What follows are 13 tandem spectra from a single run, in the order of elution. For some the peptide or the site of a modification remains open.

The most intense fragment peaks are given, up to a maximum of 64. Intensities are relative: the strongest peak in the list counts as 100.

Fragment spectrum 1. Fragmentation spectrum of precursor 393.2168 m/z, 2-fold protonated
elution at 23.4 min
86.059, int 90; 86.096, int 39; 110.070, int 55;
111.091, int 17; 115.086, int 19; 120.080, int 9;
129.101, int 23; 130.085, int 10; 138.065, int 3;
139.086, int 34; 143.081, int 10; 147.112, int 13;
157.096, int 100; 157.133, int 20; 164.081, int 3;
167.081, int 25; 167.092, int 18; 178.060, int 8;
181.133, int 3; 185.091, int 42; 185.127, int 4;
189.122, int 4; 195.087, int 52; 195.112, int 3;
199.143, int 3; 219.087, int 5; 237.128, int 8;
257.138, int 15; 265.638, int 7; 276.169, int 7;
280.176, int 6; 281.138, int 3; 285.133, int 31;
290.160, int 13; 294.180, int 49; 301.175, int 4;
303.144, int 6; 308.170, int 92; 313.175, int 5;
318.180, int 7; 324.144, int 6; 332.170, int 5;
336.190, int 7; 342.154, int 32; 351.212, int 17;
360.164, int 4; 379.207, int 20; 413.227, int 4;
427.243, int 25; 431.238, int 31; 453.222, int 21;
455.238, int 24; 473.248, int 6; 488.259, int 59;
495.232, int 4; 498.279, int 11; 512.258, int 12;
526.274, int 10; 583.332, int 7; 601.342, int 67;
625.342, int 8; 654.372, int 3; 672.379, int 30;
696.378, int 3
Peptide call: [Acetyl]-AALGHFK, probable
Matched intensity: 75%
Protein match: Large ribosomal subunit protein uL3 (rplC, A5FMY1)
Taxon: Flavobacterium johnsoniae
Peak labels:
| m/z | ion |
|---|---|
| 86.059 | a1 |
| 86.096 | imm L/I |
| 110.070 | imm H |
| 120.080 | imm F |
| 129.101 | y1-H2O |
| 130.085 | y1-NH3 |
| 147.112 | y1 |
| 157.096 | a2 |
| 157.133 | int(AL-CO) |
| 167.081 | b2-H2O |
| 167.092 | int(GH-CO) |
| 185.091 | b2 |
| 185.127 | int(AL) |
| 195.087 | int(GH) |
| 257.138 | int(HF-CO) |
| 276.169 | y2-H2O |
| 285.133 | int(HF) |
| 294.180 | y2 |
| 301.175 | y5 2+ |
| 308.170 | int(LGH) |
| 342.154 | int(GHF) |
| 379.207 | int(ALGH) |
| 413.227 | y3-H2O |
| 431.238 | y3 |
| 455.238 | int(LGHF) |
| 488.259 | y4 |
| 601.342 | y5 |
| 672.379 | y6 |

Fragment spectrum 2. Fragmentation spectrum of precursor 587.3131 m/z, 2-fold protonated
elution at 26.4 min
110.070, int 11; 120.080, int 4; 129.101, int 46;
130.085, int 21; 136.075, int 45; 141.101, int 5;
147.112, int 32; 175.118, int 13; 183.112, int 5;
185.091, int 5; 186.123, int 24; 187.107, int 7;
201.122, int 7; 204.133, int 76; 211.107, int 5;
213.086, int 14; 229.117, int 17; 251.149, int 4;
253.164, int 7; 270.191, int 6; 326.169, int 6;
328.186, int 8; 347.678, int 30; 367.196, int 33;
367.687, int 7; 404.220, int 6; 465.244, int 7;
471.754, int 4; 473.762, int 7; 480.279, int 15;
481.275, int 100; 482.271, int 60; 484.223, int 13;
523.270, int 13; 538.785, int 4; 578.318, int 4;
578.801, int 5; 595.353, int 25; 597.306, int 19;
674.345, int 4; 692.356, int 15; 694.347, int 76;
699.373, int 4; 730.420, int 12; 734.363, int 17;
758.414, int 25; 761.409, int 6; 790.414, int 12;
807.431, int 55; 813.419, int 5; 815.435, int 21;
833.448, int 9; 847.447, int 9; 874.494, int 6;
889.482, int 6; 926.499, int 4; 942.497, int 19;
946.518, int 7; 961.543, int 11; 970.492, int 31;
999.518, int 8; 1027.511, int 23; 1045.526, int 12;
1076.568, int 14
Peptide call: PDLRPDIYGK, secure
Matched intensity: 73%
Protein match: Fused isobutyryl-CoA mutase (icmF, A5FHG1)
Taxon: Flavobacterium johnsoniae
Termini: one end was not made by the enzyme
Peak labels:
| m/z | ion |
|---|---|
| 129.101 | y1-H2O |
| 130.085 | y1-NH3 |
| 136.075 | imm Y |
| 147.112 | y1 |
| 185.091 | a2 |
| 186.123 | y2-H2O |
| 187.107 | y2-NH3 |
| 201.122 | int(DL-CO) |
| 204.133 | y2 |
| 213.086 | b2 |
| 229.117 | int(DL) |
| 270.191 | int(LR) |
| 326.169 | b3 |
| 347.678 | b6 2+ |
| 367.196 | y3 |
| 404.220 | b7 2+ |
| 465.244 | b4-NH3 |
| 480.279 | y4 |
| 481.275 | y8 2+ |
| 482.271 | b4 |
| 538.785 | y9 2+ |
| 578.801 | precursor-NH3 2+ |
| 674.345 | y6-H2O |
| 692.356 | y6 |
| 694.347 | b6 |
| 807.431 | b7 |
| 942.497 | a8 |
| 961.543 | y8 |
| 970.492 | b8 |
| 999.518 | a9 |
| 1027.511 | b9 |
| 1076.568 | y9 |

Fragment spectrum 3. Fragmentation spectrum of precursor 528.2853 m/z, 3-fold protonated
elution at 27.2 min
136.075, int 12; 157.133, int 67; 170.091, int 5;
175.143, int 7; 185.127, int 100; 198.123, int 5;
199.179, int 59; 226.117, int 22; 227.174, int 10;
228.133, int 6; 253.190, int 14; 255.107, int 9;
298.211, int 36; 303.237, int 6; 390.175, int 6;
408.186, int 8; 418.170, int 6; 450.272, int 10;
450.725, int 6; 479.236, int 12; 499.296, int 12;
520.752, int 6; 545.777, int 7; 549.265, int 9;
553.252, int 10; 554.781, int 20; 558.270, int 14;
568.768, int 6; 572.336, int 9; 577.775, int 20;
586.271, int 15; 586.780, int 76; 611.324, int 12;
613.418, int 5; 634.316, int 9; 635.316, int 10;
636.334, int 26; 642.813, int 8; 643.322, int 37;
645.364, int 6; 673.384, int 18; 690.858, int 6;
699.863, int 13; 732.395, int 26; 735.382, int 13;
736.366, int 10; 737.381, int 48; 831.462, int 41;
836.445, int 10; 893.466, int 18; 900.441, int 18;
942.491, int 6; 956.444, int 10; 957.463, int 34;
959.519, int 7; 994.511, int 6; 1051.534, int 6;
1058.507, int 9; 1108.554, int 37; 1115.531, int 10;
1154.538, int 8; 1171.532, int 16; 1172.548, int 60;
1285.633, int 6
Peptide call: IALIGGTGYTGEM[Oxidation]KK[Dimethyl], probable
Matched intensity: 77%
Protein match: Phosphoenolpyruvate carboxykinase (ATP) (pckA, A5FK68)
Taxon: Flavobacterium johnsoniae
Peak labels:
| m/z | ion |
|---|---|
| 136.075 | imm Y |
| 157.133 | a2 |
| 175.143 | y1 |
| 185.127 | b2 |
| 199.179 | int(LI-CO) |
| 227.174 | int(LI) |
| 228.133 | int(IGG) |
| 298.211 | b3 |
| 303.237 | y2 |
| 450.272 | y3 |
| 450.725 | y7 2+ |
| 479.236 | y8 2+ |
| 520.752 | y9-H2O 2+ |
| 549.265 | y10-H2O 2+ |
| 554.781 | y11-CH4SO 2+ |
| 558.270 | y10 2+ |
| 572.336 | y5-CH4SO |
| 577.775 | y11-H2O 2+ |
| 586.780 | y11 2+ |
| 611.324 | y12-CH4SO 2+ |
| 634.316 | y12-H2O 2+ |
| 636.334 | y5 |
| 643.322 | y12 2+ |
| 673.384 | y6-CH4SO |
| 690.858 | y13-H2O 2+ |
| 699.863 | y13 2+ |
| 735.382 | y14 2+ |
| 737.381 | y6 |
| 836.445 | y7-CH4SO |
| 893.466 | y8-CH4SO |
| 900.441 | y7 |
| 957.463 | y8 |
| 994.511 | y9-CH4SO |
| 1051.534 | y10-CH4SO |
| 1058.507 | y9 |
| 1108.554 | y11-CH4SO |
| 1115.531 | y10 |
| 1154.538 | y11-H2O |
| 1172.548 | y11 |
| 1285.633 | y12 |

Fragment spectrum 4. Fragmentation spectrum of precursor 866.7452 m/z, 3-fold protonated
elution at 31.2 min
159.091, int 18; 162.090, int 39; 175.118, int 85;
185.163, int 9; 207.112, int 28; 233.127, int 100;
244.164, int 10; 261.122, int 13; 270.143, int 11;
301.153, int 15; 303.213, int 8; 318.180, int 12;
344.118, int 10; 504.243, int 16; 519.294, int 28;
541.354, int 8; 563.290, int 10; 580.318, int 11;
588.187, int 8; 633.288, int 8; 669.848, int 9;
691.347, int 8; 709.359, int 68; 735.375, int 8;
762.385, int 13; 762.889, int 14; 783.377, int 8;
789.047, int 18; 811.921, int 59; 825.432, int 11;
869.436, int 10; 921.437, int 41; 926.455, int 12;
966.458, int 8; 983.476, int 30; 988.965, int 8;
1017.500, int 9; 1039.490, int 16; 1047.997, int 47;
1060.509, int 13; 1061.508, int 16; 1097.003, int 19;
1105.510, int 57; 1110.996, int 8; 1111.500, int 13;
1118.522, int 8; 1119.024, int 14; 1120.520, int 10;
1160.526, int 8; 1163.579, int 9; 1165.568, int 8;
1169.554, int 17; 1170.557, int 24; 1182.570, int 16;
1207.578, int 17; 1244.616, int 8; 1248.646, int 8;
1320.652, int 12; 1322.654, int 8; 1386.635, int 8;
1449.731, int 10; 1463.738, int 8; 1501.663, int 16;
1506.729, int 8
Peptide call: [Delta:H(2)C(2)]-AYKDENNDVWLFRPDENYKR, probable
Matched intensity: 64%
Protein match: Branched-chain-amino-acid aminotransferase (Fjoh_4770, A5FAK5)
Taxon: Flavobacterium johnsoniae
Peak labels:
| m/z | ion |
|---|---|
| 159.091 | imm W |
| 175.118 | y1 |
| 233.127 | a2 |
| 261.122 | b2 |
| 303.213 | y2 |
| 344.118 | int(NND) |
| 504.243 | b4 |
| 563.290 | y4-NH3 |
| 580.318 | y4 |
| 633.288 | b5 |
| 691.347 | y5-H2O |
| 709.359 | y5 |
| 762.385 | y11 2+ |
| 762.889 | y11 2+ iso1 |
| 811.921 | y12 2+ |
| 869.436 | y13 2+ |
| 921.437 | y7 |
| 926.455 | y14 2+ |
| 983.476 | y15 2+ |
| 1039.490 | y16-NH3 2+ |
| 1047.997 | y16 2+ |
| 1060.509 | y8-NH3 |
| 1061.508 | y8-NH3 iso1 |
| 1097.003 | y17-NH3 2+ |
| 1105.510 | y17 2+ |
| 1169.554 | y18 2+ |
| 1207.578 | y9-NH3 |
| 1320.652 | y10-NH3 |
| 1506.729 | y11-NH3 |

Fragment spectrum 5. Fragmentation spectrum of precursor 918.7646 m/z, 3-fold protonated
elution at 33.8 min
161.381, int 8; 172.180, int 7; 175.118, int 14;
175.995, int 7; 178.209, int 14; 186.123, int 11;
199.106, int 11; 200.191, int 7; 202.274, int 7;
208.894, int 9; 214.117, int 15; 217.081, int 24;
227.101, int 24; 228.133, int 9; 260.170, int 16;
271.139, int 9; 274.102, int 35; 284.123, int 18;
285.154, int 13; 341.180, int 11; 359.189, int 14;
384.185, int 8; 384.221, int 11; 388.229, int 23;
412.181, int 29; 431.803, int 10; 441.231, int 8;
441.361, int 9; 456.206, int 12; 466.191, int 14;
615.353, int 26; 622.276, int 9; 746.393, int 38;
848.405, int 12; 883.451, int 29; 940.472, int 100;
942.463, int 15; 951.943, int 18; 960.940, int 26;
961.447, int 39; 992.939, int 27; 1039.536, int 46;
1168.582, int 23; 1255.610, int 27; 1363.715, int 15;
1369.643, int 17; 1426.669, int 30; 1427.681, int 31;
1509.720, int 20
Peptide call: TDGLNVGLPEGQM[Oxidation]GNSEVGHMNLGAGR[Dimethyl], favoured
Peak labels:
| m/z | ion |
|---|---|
| 186.123 | y1-NH3 |
| 199.106 | int(PE-CO) |
| 214.117 | int(NV) |
| 217.081 | b2 |
| 227.101 | int(PE) |
| 228.133 | int(LN) |
| 260.170 | y2 |
| 271.139 | int(NVG) |
| 274.102 | b3 |
| 284.123 | int(PEG) |
| 285.154 | int(GLN) |
| 384.221 | int(GLNV) |
| 388.229 | y4 |
| 412.181 | int(PEGQ) |
| 615.353 | y6 |
| 746.393 | y7 |
| 883.451 | y8 |
| 940.472 | y9 |
| 960.940 | y19-CH4SO 2+ |
| 961.447 | y19-CH4SO 2+ iso1 |
| 992.939 | y19 2+ |
| 1039.536 | y10 |
| 1168.582 | y11 |
| 1255.610 | y12 |
| 1369.643 | y13 |
| 1426.669 | y14 |
| 1427.681 | y14 iso1 |
| 1509.720 | y15-CH4SO |

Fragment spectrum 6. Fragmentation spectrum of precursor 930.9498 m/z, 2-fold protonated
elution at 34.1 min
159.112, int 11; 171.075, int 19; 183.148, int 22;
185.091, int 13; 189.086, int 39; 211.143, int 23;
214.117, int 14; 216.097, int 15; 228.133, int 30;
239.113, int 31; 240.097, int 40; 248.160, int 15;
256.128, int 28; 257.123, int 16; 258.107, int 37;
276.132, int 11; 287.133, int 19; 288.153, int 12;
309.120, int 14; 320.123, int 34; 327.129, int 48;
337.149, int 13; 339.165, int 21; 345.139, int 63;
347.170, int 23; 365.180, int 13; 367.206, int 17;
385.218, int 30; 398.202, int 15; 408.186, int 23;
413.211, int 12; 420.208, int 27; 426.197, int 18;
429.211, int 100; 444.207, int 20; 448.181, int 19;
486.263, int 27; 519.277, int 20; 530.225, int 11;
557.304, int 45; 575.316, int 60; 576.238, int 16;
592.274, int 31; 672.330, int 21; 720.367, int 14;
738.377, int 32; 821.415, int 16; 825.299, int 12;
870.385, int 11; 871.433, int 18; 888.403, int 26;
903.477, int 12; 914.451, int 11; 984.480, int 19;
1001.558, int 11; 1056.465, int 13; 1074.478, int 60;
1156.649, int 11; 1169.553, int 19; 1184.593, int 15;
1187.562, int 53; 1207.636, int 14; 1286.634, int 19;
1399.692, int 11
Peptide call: STSSVQSSLVM[Oxidation]YPIW[Dioxidation]K, outside chance
Peak labels:
| m/z | ion |
|---|---|
| 171.075 | b2-H2O |
| 189.086 | b2 |
| 258.107 | b3-H2O |
| 288.153 | int(SSL) |
| 345.139 | b4-H2O |
| 347.170 | y2-H2O |
| 365.180 | y2 |
| 429.211 | int(PIW[Dioxidation]) |
| 444.207 | b5-H2O |
| 557.304 | y4-H2O |
| 575.316 | y4 |
| 592.274 | int(YPIW[Dioxidation]) |
| 738.377 | y5 |
| 821.415 | y6-CH4SO |
| 984.480 | y7 |
| 1184.593 | y9 |
| 1207.636 | y10-CH4SO |
| 1399.692 | y11 |

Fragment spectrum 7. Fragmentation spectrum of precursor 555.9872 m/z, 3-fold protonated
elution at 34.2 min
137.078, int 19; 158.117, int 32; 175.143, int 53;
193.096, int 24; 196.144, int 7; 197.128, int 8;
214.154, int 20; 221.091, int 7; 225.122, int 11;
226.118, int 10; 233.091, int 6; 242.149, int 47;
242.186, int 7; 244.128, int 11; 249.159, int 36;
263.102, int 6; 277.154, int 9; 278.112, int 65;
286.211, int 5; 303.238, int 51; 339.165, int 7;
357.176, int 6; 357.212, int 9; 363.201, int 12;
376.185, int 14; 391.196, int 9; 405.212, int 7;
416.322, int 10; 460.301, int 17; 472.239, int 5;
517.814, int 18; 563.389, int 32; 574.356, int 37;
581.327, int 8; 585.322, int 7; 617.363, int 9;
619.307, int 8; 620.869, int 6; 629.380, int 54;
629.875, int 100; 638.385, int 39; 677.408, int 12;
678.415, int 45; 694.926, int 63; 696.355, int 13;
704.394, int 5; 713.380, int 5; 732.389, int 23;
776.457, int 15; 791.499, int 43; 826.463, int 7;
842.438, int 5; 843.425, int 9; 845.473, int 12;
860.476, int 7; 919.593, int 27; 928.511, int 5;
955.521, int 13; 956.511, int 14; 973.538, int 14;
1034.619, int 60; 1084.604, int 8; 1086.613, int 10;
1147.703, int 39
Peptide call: GGYLQIDKLDFIKK[Dimethyl], probable
Matched intensity: 79%
Protein match: Porin (Fjoh_1779, A5FJ03)
Taxon: Flavobacterium johnsoniae
Peak labels:
| m/z | ion |
|---|---|
| 158.117 | y1-NH3 |
| 175.143 | y1 |
| 193.096 | int(GY-CO) |
| 214.154 | int(LQ-CO) |
| 221.091 | int(GY) |
| 242.149 | int(LQ) |
| 242.186 | int(KL) |
| 244.128 | int(DK) |
| 249.159 | int(YL-CO) |
| 263.102 | int(DF) |
| 277.154 | int(YL) |
| 278.112 | b3 |
| 286.211 | y2-NH3 |
| 303.238 | y2 |
| 357.176 | int(QID) |
| 357.212 | int(IDK) |
| 363.201 | a4 |
| 376.185 | int(LDF) |
| 391.196 | b4 |
| 405.212 | int(YLQ) |
| 416.322 | y3 |
| 460.301 | y7 2+ |
| 472.239 | int(DKLD) |
| 517.814 | y8 2+ |
| 563.389 | y4 |
| 574.356 | y9 2+ |
| 629.380 | y10-H2O 2+ |
| 629.875 | y10-NH3 2+ |
| 638.385 | y10 2+ |
| 678.415 | y5 |
| 694.926 | y11 2+ |
| 776.457 | y12 2+ |
| 791.499 | y6 |
| 919.593 | y7 |
| 1034.619 | y8 |
| 1147.703 | y9 |

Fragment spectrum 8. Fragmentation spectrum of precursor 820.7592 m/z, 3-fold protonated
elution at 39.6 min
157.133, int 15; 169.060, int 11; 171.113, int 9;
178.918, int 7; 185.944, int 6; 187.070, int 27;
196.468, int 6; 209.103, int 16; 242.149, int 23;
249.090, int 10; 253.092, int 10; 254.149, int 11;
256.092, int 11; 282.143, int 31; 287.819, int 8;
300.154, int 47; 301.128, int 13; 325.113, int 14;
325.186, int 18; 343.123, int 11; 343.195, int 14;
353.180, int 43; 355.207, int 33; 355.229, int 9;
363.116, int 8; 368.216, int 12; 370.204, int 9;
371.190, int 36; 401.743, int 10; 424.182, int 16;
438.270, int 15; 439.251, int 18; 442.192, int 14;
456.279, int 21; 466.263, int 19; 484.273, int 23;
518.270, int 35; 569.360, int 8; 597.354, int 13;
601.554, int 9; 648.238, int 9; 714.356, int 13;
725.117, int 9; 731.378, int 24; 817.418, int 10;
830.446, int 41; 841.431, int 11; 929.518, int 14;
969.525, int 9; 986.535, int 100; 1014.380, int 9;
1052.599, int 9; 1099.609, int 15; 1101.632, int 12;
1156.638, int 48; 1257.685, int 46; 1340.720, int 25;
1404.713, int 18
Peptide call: EGLALIN[Deamidated]GTSVM[Oxidation]TGIGVVNVYHAK, probable
Matched intensity: 73%
Protein match: Histidine ammonia-lyase (Fjoh_1109, A5FKY3)
Taxon: Flavobacterium johnsoniae
Peak labels:
| m/z | ion |
|---|---|
| 169.060 | b2-H2O |
| 171.113 | int(GL) |
| 187.070 | b2 |
| 209.103 | int(HA) |
| 242.149 | int(GLA) |
| 249.090 | int(M[Oxidation]T) |
| 282.143 | b3-H2O |
| 300.154 | b3 |
| 301.128 | int(YH) |
| 343.195 | a4 |
| 353.180 | b4-H2O |
| 355.207 | y3 |
| 355.229 | int(GLAL) |
| 370.204 | int(GVVN) |
| 371.190 | b4 |
| 456.279 | a5 |
| 466.263 | b5-H2O |
| 484.273 | b5 |
| 518.270 | y4 |
| 569.360 | a6 |
| 597.354 | b6 |
| 714.356 | y6-NH3 |
| 731.378 | y6 |
| 830.446 | y7 |
| 929.518 | y8 |
| 986.535 | y9 |
| 1099.609 | y10 |
| 1156.638 | y11 |
| 1257.685 | y12 |
| 1340.720 | y13-CH4SO |
| 1404.713 | y13 |

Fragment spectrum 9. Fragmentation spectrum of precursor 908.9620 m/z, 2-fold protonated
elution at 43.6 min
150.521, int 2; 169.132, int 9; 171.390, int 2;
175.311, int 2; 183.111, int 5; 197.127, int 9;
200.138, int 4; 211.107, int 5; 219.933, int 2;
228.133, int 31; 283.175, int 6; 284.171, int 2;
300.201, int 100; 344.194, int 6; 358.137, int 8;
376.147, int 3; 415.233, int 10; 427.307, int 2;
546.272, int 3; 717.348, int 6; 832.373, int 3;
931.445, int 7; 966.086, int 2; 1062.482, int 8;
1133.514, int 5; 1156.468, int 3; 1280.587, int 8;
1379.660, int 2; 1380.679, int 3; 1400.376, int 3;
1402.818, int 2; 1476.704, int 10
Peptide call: LNIPVFAMVDTNSDPR[Dimethyl], probable
Matched intensity: 85%
Protein match: Small ribosomal subunit protein uS2 (rpsB, A5FJG9)
Taxon: Flavobacterium johnsoniae
Peak labels:
| m/z | ion |
|---|---|
| 169.132 | int(PV-CO) |
| 197.127 | int(PV) |
| 200.138 | a2 |
| 211.107 | b2-NH3 |
| 228.133 | b2 |
| 283.175 | y2-NH3 |
| 300.201 | y2 |
| 344.194 | int(PVF) |
| 415.233 | int(PVFA) |
| 546.272 | int(PVFAM) |
| 717.348 | y6 |
| 832.373 | y7 |
| 931.445 | y8 |
| 1062.482 | y9 |
| 1133.514 | y10 |
| 1280.587 | y11 |
| 1379.660 | y12 |
| 1476.704 | y13 |

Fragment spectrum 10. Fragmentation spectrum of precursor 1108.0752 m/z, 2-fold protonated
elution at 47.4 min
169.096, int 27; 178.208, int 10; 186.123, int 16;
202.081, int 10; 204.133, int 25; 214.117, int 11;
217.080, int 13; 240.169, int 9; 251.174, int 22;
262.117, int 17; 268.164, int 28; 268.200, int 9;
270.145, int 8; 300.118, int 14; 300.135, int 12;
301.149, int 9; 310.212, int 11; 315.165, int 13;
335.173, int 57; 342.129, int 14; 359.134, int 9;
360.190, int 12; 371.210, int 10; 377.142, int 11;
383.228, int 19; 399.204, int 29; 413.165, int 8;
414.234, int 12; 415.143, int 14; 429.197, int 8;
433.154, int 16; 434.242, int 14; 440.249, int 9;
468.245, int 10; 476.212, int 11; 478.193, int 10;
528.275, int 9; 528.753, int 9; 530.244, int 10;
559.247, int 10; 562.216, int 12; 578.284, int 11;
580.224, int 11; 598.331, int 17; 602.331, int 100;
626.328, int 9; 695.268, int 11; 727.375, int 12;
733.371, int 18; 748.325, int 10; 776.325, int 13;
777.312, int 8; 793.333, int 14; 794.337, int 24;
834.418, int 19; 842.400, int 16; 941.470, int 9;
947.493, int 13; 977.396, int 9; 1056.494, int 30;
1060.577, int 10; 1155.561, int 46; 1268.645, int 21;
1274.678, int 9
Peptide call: [Delta:H(2)C(2)]-IKDGWTDVDVIITMPAVMGK, probable
Matched intensity: 63%
Protein match: Large ribosomal subunit protein uL1 (rplA, A5FIJ0)
Taxon: Flavobacterium johnsoniae
Peak labels:
| m/z | ion |
|---|---|
| 169.096 | int(PA) |
| 186.123 | y2-H2O |
| 204.133 | y2 |
| 217.080 | int(TD) |
| 251.174 | b2-NH3 |
| 268.164 | int(PAV) |
| 268.200 | b2 |
| 300.135 | int(MPA) |
| 301.149 | int(KDG) |
| 335.173 | y3 |
| 359.134 | int(DGW) |
| 383.228 | b3 |
| 399.204 | int(MPAV) |
| 429.197 | int(DVDV) |
| 434.242 | y4 |
| 440.249 | b4 |
| 578.284 | b10 2+ |
| 598.331 | a5 |
| 602.331 | y6 |
| 626.328 | b5 |
| 727.375 | b6 |
| 733.371 | y7 |
| 834.418 | y8 |
| 842.400 | b7 |
| 941.470 | b8 |
| 947.493 | y9 |
| 1056.494 | b9 |
| 1060.577 | y10 |
| 1155.561 | b10 |
| 1268.645 | b11 |
| 1274.678 | y12 |

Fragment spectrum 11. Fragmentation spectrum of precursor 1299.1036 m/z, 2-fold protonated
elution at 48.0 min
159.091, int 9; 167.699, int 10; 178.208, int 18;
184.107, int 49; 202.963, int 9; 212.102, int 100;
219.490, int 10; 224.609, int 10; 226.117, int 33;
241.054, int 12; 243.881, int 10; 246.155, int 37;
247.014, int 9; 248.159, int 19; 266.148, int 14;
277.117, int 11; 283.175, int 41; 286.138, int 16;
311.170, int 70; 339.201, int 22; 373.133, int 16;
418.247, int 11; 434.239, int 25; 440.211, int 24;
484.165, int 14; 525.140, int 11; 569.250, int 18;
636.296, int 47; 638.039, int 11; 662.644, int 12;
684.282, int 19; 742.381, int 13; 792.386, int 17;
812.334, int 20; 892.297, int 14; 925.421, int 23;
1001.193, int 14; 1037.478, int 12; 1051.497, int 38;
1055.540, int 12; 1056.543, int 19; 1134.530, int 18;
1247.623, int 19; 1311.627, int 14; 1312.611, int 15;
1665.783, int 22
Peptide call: [Delta:H(2)C(2)]-NAVEEDQIDFVIM[Oxidation]GTTGVSDWTK, probable
Matched intensity: 59%
Protein match: UspA domain protein (Fjoh_2708, A5FGE1)
Taxon: Flavobacterium johnsoniae
Peak labels:
| m/z | ion |
|---|---|
| 159.091 | imm W |
| 184.107 | a2 |
| 212.102 | b2 |
| 248.159 | y2 |
| 283.175 | a3 |
| 311.170 | b3 |
| 373.133 | int(EDQ) |
| 434.239 | y3 |
| 440.211 | b4 |
| 569.250 | b5 |
| 636.296 | y5 |
| 684.282 | b6 |
| 792.386 | y7 |
| 812.334 | b7 |
| 925.421 | b8 |
| 1051.497 | y10 |
| 1134.530 | y11-CH4SO |
| 1247.623 | y12-CH4SO |
| 1311.627 | y12 |

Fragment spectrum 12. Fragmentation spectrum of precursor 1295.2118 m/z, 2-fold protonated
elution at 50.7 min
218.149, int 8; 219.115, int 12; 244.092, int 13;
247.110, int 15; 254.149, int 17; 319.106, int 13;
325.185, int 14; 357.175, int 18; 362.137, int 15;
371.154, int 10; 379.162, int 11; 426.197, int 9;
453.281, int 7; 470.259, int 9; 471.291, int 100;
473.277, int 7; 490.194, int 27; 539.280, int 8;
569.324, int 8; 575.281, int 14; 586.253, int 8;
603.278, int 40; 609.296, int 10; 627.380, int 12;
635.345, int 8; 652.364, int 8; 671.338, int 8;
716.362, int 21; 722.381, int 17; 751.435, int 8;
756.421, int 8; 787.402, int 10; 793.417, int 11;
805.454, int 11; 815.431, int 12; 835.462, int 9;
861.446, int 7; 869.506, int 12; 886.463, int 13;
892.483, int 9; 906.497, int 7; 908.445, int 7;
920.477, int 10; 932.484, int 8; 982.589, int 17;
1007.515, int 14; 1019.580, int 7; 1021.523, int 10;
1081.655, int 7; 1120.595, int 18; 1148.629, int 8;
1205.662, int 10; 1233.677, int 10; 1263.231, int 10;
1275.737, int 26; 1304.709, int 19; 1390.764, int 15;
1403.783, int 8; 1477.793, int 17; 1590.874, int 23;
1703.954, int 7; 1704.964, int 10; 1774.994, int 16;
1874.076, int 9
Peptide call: M[Oxidation]VDQLLVAILSN[Deamidated]GHVLLEGVPGVAK, secure
Matched intensity: 65%
Protein match: ATPase associated with various cellular activities, AAA_3 (Fjoh_2229, A5FHS1)
Taxon: Flavobacterium johnsoniae
Peak labels:
| m/z | ion |
|---|---|
| 218.149 | y2 |
| 219.115 | a2 |
| 244.092 | int(DQ) |
| 247.110 | b2 |
| 254.149 | int(GVP) |
| 325.185 | int(PGVA) |
| 357.175 | int(DQL) |
| 362.137 | b3 |
| 426.197 | b4-CH4SO |
| 470.259 | int(DQLL) |
| 471.291 | y5 |
| 490.194 | b4 |
| 539.280 | b5-CH4SO |
| 575.281 | a5 |
| 586.253 | b5-NH3 |
| 603.278 | b5 |
| 627.380 | y7 |
| 652.364 | b6-CH4SO |
| 716.362 | b6 |
| 751.435 | b7-CH4SO |
| 756.421 | y8 |
| 815.431 | b7 |
| 869.506 | y9 |
| 886.463 | b8 |
| 982.589 | y10 |
| 1081.655 | y11 |
| 1275.737 | y13 |
| 1390.764 | y14 |
| 1477.793 | y15 |
| 1590.874 | y16 |
| 1703.954 | y17 |
| 1704.964 | y17 iso1 |
| 1774.994 | y18 |
| 1874.076 | y19 |

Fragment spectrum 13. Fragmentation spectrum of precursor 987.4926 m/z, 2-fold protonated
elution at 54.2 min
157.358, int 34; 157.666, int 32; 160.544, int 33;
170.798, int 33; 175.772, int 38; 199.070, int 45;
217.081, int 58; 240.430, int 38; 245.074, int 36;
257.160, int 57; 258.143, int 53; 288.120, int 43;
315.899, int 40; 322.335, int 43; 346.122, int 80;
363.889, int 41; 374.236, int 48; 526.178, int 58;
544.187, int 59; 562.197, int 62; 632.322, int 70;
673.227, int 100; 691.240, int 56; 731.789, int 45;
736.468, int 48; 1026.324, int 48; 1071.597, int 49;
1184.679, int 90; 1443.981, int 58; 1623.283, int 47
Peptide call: [Acetyl]-SDTDTEVLVNLIEEVQK, probable
Matched intensity: 53%
Protein match: Glutamine--fructose-6-phosphate aminotransferase [isomerizing] (glmS, A5FLQ7)
Taxon: Flavobacterium johnsoniae
Peak labels:
| m/z | ion |
|---|---|
| 217.081 | a2 |
| 245.074 | b2 |
| 257.160 | y2-H2O |
| 258.143 | y2-NH3 |
| 346.122 | b3 |
| 374.236 | y3 |
| 544.187 | b5-H2O |
| 562.197 | b5 |
| 632.322 | y5 |
| 673.227 | b6-H2O |
| 691.240 | b6 |
| 1071.597 | y9 |
| 1184.679 | y10 |

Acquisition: Sample origin: Flavobacterium johnsoniae UW101. Sample conditions: strain: UW101; material: soluble fraction; extract: SDS-PAGE gel bands, trypsin digest. For digestion, trypsin was used. The peptides were measured on Orbitrap Fusion Lumos.